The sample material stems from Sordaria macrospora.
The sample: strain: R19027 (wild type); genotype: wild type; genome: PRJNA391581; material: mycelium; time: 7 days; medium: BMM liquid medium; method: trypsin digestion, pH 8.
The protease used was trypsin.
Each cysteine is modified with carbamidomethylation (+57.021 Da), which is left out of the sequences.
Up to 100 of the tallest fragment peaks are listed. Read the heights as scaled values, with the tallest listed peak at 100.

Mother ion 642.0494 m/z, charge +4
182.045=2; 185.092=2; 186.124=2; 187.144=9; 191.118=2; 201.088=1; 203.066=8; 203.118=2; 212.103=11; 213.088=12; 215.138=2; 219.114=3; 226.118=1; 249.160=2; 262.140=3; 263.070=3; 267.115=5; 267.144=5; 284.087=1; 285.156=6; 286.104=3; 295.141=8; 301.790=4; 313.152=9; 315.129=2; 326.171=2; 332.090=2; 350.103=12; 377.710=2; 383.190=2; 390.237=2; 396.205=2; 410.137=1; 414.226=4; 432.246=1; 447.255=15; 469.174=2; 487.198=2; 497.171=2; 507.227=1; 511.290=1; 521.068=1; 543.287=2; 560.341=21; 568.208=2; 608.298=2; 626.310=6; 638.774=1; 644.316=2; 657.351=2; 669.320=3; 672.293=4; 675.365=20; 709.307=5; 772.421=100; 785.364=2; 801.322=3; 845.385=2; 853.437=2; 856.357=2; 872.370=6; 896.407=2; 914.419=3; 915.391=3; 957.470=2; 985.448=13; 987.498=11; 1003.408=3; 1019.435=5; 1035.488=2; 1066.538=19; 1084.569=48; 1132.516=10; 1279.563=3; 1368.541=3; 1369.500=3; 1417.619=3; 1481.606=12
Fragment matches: {"772.421": "y7", "1084.569": "y11", "560.341": "y5", "675.365": "y6", "1066.538": "y11-H2O", "447.255": "y4", "350.103": "b3", "213.088": "internal PD", "1481.606": "b12", "987.498": "y10", "212.103": "internal PGG", "313.152": "internal PGGT", "203.066": "b2", "262.140": "y2", "286.104": "b3-CH4SO", "263.070": "internal DM(+15.99)", "1417.619": "b12-CH4SO", "219.114": "internal FA", "1368.541": "b11", "1003.408": "b18 2+", "186.124": "internal GK", "332.090": "b3-H2O", "326.171": "internal PDL", "191.118": "internal FA-CO", "497.171": "b4", "469.174": "a4", "657.351": "y6-H2O", "377.710": "y7-H2O 2+", "568.208": "b5", "315.129": "internal AEN", "383.190": "internal PDLG", "185.092": "internal PD-CO", "390.237": "y3", "511.290": "internal PDLGK", "410.137": "internal DM(+15.99)F", "201.088": "internal AE"}
Call: SDM(+15.99)FAENAWHYIPGGTPDLGKDK (firm)
Monoisotopic mass: 2564.1642 Da
Share of listed intensity explained: 70%
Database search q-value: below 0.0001
Order not shown by the fragments: S1-D2, E6-Y11, G14-T16, D22-K23